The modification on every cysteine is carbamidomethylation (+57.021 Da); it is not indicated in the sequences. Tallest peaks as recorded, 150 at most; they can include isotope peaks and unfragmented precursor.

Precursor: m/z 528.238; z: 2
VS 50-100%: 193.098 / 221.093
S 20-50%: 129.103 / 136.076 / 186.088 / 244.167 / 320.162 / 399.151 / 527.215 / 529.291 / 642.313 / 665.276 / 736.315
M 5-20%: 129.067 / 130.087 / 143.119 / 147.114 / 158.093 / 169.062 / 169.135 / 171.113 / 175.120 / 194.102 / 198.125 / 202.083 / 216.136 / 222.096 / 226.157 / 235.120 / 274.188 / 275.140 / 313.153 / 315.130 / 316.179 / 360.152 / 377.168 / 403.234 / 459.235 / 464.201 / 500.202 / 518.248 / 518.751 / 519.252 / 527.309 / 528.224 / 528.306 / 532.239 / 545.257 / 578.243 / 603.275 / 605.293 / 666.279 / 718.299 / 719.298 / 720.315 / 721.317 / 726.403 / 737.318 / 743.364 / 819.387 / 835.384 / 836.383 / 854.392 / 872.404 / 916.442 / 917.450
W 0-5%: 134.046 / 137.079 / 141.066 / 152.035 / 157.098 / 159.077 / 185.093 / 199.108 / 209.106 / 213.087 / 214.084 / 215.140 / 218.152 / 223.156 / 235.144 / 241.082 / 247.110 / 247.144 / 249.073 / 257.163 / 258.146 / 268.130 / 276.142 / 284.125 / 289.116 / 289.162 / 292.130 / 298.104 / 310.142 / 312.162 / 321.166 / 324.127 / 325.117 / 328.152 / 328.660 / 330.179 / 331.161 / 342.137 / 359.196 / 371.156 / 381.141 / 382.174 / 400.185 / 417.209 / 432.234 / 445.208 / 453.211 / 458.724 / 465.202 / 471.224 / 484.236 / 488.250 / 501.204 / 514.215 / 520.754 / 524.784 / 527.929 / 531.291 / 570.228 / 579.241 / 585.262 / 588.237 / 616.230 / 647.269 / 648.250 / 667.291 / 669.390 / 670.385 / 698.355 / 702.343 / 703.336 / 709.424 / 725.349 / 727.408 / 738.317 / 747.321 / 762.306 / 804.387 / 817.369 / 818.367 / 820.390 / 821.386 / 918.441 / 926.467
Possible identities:
* GYVASNSKDD - 0.99
Modified residues: none
Theoretical neutral mass: 1054.4567 Da
Share of listed intensity explained: 38%
Cleavages seen: 8 of 9
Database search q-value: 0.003
Neutral mass: 1054.461 Da
Annotated peaks:
- a2, 193.098
- b2, 221.093
- imm Y, 136.076
- y7, 736.315
- y6, 665.276
- b3, 320.162
- y3, 377.168
- y4, 464.201
- y8, 835.384
- y7 isotope, 737.318
- internal-ASNS, 360.152
- a2 isotope, 194.102
- y6 isotope, 666.279
- y7-18, 718.299
- y5, 578.243
- b2 isotope, 222.096
- internal-SKD-18, 313.153
- y7-18 isotope, 719.298
- y8 isotope, 836.383
- y6-18, 647.269
- internal-SNS, 289.116
- internal-SKD, 331.161
- y4 isotope, 465.202
- b3 isotope, 321.166
- y6-17, 648.250
- internal-NSKD, 445.208
- internal-SNSK, 417.209
- imm Y isotope, 137.079
- y7 2nd isotope, 738.317
- y2, 249.073
- y8-18, 817.369
- internal-VAS, 258.146
- y1, 134.046
- internal-NSK, 330.179
- y5 isotope, 579.241

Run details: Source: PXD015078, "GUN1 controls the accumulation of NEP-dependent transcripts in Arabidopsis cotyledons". Sample species: Arabidopsis thaliana. Conditions of this sample: strain: Col-0; genotype: wild type; material: seedlings (cotyledons); treatment: lincomycin; time: 6 days after sowing; extract: soluble protein fraction. Digested with trypsin. Which instrument? Q Exactive.